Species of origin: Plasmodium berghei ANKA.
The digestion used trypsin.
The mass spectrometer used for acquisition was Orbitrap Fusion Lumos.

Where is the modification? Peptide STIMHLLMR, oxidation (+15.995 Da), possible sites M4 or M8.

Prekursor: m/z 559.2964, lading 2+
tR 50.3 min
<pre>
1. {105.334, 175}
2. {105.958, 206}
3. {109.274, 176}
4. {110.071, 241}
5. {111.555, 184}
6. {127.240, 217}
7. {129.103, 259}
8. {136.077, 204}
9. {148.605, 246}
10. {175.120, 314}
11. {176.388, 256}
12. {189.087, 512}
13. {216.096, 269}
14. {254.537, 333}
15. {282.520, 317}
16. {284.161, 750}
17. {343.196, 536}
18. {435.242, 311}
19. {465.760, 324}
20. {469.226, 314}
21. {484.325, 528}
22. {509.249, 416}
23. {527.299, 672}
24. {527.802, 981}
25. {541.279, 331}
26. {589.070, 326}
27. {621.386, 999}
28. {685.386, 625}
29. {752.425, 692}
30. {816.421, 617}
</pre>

Modification at M8 explains y5(2+) at 343.196, y3 at 435.242 and y5 at 685.386; modification at M4 does not. The modification is placed on M8, which gives STIMHLLM(ox)R.

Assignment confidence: near certain, 99%
Annotated peaks: y1 (175.12), y3 (435.24), y5 (685.39), y5(2+) (343.20), y6 (816.42), b2 (189.09), y4-CH4SO (484.33), y5-CH4SO (621.39), y6-CH4SO (752.43), b3-H2O (284.16), precursor-CH4SO(2+) (527.30), immonium H (110.07)